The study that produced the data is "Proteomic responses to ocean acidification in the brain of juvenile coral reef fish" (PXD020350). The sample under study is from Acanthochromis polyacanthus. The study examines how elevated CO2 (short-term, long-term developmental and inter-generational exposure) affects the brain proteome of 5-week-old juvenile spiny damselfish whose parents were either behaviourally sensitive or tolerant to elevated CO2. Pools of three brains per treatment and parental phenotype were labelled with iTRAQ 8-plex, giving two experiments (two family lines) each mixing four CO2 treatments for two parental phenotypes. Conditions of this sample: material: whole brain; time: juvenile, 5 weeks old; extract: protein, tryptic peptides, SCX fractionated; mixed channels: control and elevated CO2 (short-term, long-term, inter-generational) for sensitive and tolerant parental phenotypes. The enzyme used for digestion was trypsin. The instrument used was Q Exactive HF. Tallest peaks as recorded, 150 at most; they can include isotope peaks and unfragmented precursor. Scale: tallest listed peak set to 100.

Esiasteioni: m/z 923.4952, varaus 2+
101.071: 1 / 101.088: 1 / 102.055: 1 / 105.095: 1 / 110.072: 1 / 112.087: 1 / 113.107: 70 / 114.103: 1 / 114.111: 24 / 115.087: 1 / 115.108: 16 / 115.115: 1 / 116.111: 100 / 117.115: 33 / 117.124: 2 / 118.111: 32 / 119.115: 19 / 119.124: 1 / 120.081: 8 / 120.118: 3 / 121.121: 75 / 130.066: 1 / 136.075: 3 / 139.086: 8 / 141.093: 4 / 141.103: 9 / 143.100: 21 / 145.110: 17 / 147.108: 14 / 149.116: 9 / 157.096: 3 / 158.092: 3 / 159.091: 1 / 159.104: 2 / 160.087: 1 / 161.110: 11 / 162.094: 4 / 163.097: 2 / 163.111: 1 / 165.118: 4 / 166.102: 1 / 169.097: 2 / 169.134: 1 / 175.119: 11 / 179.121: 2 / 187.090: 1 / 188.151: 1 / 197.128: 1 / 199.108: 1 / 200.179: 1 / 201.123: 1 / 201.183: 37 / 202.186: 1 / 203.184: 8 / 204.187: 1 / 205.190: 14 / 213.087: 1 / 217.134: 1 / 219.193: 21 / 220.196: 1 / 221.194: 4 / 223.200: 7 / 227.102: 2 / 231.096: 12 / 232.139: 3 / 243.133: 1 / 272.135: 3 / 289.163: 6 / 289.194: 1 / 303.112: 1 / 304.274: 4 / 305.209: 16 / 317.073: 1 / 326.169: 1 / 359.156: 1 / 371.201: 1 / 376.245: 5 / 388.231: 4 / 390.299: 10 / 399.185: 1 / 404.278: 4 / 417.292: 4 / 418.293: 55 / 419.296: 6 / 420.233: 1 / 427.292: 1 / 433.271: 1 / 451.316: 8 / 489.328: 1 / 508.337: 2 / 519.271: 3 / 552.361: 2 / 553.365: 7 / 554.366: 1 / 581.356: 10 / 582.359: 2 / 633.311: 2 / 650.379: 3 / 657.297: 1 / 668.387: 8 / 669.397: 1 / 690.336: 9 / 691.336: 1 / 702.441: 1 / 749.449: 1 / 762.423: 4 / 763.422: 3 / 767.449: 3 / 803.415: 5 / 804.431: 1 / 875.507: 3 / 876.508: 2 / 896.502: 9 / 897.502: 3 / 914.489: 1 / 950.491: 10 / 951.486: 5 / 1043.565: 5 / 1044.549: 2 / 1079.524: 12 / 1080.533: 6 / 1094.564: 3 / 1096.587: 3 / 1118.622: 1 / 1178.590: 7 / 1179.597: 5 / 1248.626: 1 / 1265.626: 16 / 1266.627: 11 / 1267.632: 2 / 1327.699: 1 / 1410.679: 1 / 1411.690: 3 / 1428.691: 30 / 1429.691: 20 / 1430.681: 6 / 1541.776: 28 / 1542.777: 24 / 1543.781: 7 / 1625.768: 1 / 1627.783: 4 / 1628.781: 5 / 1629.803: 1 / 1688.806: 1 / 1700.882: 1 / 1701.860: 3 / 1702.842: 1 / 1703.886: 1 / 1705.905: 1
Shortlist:
#1 (+304.21)-LYSVEFLGNMVGGR [99%]
Modifications: an iTRAQ 8-plex tag on the N-terminus; Share of listed intensity explained: 63%; Cleavages seen: 13 of 13; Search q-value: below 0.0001; From protein: Bleomycin hydrolase (A0A3Q1I5I5); Protein's organism: Acanthochromis polyacanthus; Residues the ladder does not order: none
Fragment annotation: 116.11 reporter, 121.12 reporter, 113.11 reporter, 418.29 b1, 117.12 reporter, 118.11 reporter, 1428.69 y13, 114.11 reporter, 1429.69 y13 M+1, 119.12 reporter, 305.21 whole tag, 115.11 reporter, 1265.63 y12, 1079.52 y10, 175.12 y1, 1266.63 y12 M+1, 390.30 a1, 950.49 y9, 581.36 b2, 690.34 y7, 896.50 b5, 668.39 b3, 553.37 a2, 1178.59 y11, 1080.53 y10 M+1, 289.16 y3, 419.30 b1 M+1, 803.42 y8, 1043.57 b6, 1179.60 y11 M+1, 388.23 y4, 136.08 imm(Y), 650.38 b3-H2O, 120.12 reporter, 232.14 y2, 519.27 y5, 767.45 b4, 272.14 y3-NH3, 158.09 y1-NH3, 157.10 internal-VG, 897.50 b5 M+1, 582.36 b2 M+1, 633.31 y6, 1267.63 y12 M+2, 112.09 imm(R-NH3), 691.34 y7 M+1, 749.45 b4-H2O, 1327.70 b9, 1410.68 y13-H2O, 102.06 imm(E), 914.49 prec-H2O^2+, 371.20 y4-NH3, 303.11 internal-GNM, 554.37 a2 M+1, 115.12 reporter, 114.10 reporter